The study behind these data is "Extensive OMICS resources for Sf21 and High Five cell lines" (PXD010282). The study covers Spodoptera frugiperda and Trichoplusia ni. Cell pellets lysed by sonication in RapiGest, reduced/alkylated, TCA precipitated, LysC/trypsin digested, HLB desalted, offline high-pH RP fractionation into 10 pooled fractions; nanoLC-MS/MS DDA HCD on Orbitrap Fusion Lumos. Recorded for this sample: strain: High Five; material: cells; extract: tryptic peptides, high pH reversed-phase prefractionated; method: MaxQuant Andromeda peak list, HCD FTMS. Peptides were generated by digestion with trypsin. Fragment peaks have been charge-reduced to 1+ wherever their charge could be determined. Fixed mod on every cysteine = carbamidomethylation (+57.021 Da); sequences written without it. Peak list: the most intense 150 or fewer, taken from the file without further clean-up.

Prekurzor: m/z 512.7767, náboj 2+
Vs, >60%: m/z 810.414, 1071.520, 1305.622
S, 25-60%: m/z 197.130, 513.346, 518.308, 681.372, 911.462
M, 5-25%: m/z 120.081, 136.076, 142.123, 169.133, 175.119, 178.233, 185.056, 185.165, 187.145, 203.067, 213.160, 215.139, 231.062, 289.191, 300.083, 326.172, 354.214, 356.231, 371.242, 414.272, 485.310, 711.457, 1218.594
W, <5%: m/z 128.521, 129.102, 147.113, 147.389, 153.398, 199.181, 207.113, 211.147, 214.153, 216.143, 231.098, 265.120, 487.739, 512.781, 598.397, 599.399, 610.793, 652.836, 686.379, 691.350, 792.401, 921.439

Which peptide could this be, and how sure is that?
LTEYFPVR
Match probability: 99%

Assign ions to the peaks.
120.081 immonium F | 136.076 immonium Y | 175.119 y_1 | 187.145 a_2 | 197.130 b_2-H2O | 215.139 b_2 | 216.143 b_2 M+1 | 231.098 int(TE) | 326.172 b_3-H2O | 354.214 y_3-NH3 | 371.242 y_3 | 518.308 y_4 | 681.372 y_5 | 792.401 y_6-H2O | 810.414 y_6 | 911.462 y_7

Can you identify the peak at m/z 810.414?
The ion at m/z 810.414 is y_6, corresponding to the last 6 residues (EYFPVR), charge 1+.

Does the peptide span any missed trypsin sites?
Missed sites: 0.